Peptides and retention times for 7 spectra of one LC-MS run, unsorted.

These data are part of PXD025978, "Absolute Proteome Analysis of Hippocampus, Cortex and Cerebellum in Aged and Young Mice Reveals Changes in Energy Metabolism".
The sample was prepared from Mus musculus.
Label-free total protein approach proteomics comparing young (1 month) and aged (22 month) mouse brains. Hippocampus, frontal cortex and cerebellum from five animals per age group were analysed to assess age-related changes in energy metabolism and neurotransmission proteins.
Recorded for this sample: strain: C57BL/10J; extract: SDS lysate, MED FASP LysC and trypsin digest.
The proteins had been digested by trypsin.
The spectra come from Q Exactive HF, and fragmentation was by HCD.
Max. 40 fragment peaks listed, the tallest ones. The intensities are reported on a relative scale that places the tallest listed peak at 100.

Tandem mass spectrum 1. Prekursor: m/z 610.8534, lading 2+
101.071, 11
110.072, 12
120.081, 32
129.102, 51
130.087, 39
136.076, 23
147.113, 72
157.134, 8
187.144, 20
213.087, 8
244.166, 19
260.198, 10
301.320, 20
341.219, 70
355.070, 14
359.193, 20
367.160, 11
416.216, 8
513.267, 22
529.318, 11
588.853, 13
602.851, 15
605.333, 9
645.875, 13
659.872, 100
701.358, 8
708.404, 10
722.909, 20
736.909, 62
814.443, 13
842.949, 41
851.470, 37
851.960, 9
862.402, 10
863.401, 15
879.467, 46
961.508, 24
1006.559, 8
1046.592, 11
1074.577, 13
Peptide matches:
* TIGGRSEIFLK (near certain, 98%)
Assigned peaks:
mz,ion
120.081,imm F
129.102,y1-H2O+
130.087,y1-NH3+
147.113,y1+
187.144,a2+
244.166,a3+
260.198,y2+
701.358,b7+
814.443,b8+
961.508,b9+
1006.559,y9+
tR = 51.0 min

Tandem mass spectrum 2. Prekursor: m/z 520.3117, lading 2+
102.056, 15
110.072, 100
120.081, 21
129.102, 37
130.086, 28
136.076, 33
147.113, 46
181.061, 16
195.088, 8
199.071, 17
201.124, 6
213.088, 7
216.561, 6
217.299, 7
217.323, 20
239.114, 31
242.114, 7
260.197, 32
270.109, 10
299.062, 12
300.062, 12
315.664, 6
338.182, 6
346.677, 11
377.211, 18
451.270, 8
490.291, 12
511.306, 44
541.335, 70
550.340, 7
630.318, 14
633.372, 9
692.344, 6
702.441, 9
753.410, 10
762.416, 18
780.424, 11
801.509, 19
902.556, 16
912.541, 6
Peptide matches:
* HTVLVTELK (near certain, 99%)
Assigned peaks:
mz,ion
102.056,imm E
110.072,imm H
129.102,y1-H2O+
130.086,y1-NH3+
147.113,y1+
201.124,int(TV)
239.114,b2+
260.197,y2+
338.182,b3+
451.270,b4+
490.291,y4+
511.306,p-H2O++
550.340,b5+
633.372,b6-H2O+
702.441,y6+
762.416,b7-H2O+
780.424,b7+
801.509,y7+
902.556,y8+
tR = 44.1 min

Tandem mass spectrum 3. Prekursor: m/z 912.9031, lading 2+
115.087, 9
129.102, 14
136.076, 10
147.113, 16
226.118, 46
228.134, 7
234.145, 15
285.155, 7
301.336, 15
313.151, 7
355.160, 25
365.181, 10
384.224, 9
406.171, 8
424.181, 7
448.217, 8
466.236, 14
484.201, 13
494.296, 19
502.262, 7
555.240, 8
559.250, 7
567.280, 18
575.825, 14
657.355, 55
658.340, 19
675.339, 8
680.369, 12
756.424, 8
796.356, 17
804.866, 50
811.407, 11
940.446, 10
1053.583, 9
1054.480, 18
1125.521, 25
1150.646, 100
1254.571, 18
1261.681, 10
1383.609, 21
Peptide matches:
* ESPQEEANEMLTTMSK (near certain, 99%)
Assigned peaks:
mz,ion
129.102,y1-H2O+
147.113,y1+
234.145,y2+
313.151,int(SPQ)
355.160,int(PQE)
365.181,y3+
424.181,b4-H2O+
448.217,y4-H2O+
466.236,y4+
484.201,int(PQEE)
555.240,int(PQEEA)
567.280,y5+
680.369,y6+
796.356,y14-NH3++
804.866,y14++
811.407,y7+
940.446,y8+
1054.480,y9+
1125.521,y10+
1254.571,y11+
1383.609,y12+
tR = 80.9 min

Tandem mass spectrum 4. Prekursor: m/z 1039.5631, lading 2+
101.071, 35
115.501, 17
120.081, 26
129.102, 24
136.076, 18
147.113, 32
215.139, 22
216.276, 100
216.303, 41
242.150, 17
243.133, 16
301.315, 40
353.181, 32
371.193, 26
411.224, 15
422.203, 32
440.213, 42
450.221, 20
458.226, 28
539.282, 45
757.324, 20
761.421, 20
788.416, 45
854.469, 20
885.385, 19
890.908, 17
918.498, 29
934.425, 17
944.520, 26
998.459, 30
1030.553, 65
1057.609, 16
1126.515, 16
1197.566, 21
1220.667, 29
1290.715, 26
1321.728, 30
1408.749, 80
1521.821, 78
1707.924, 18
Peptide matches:
* ELQSVLSTYLRPLQTSDK (near certain, 99%)
Assigned peaks:
mz,ion
101.071,imm Q
129.102,y1-H2O+
136.076,imm Y
147.113,y1+
215.139,a2+
242.150,int(LQ)
243.133,b2+
353.181,b3-H2O+
371.193,b3+
440.213,b4-H2O+
450.221,y4+
458.226,b4+
539.282,b5-H2O+
761.421,y13++
788.416,y7+
854.469,y15++
918.498,y16++
944.520,y8+
1030.553,p-H2O++
1057.609,y9+
1220.667,y10+
1290.715,b11+
1321.728,y11+
1408.749,y12+
1521.821,y13+
1707.924,y15+
tR = 98.1 min

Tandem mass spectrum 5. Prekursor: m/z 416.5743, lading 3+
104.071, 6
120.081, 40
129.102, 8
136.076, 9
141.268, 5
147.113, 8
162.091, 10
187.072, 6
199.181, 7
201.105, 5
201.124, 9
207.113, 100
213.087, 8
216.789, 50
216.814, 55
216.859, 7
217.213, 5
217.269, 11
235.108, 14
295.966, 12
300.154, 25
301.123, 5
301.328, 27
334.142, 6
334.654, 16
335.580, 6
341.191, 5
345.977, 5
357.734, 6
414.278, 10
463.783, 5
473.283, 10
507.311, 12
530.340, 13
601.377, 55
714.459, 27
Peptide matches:
* SFADLIANLRK (near certain, 99%)
Assigned peaks:
mz,ion
120.081,imm F
129.102,y1-H2O+
147.113,y1+
187.072,int(AD)
207.113,a2+
235.108,b2+
300.154,int(ADL)
334.142,int(FAD)
357.734,y6++
414.278,y7++
507.311,y9++
530.340,y4+
601.377,y5+
714.459,y6+
tR = 89.9 min

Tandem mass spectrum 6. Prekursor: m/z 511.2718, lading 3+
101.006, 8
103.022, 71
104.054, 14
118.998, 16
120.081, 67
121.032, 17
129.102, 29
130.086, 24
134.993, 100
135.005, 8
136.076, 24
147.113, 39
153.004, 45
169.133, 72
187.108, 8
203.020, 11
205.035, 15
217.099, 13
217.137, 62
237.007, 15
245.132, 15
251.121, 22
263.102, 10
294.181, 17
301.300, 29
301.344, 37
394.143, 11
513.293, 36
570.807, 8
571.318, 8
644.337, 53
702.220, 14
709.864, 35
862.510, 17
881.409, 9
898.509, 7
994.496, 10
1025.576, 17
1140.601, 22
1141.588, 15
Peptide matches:
* IMFDYGLRELFK (near certain, 99%)
Assigned peaks:
mz,ion
104.054,imm M
120.081,imm F
129.102,y1-H2O+
130.086,y1-NH3+
136.076,imm Y
147.113,y1+
217.137,a2+
245.132,b2+
263.102,int(FD)
294.181,y2+
394.143,int(MFD)
513.293,y8++
570.807,y9++
644.337,y10++
709.864,y11++
862.510,y7+
1025.576,y8+
1140.601,y9+
tR = 103.7 min

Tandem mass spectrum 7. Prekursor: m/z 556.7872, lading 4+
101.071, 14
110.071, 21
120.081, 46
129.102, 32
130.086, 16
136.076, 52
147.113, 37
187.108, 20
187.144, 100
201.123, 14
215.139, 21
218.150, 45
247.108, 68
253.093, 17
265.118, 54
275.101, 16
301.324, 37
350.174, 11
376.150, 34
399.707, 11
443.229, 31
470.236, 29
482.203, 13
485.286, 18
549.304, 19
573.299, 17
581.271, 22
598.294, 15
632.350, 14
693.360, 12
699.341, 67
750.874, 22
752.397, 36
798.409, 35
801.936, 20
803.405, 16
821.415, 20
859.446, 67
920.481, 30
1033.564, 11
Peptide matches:
* EYTLDVYRLSSVVTQHDAK (near certain, 99%)
Assigned peaks:
mz,ion
101.071,imm Q
110.071,imm H
129.102,y1-H2O+
130.086,y1-NH3+
136.076,imm Y
147.113,y1+
187.108,int(SV)
187.144,int(TL-CO)
201.123,y2-NH3+
215.139,int(TL)
218.150,y2+
253.093,int(HD)
265.118,a2+
275.101,b2-H2O+
350.174,y6++
376.150,b3-H2O+
399.707,y7++
470.236,y4+
573.299,y15+++
581.271,y5-NH3+
598.294,y5+
699.341,y6+
752.397,y13++
798.409,y7+
801.936,y14++
859.446,y15++
tR = 83.8 min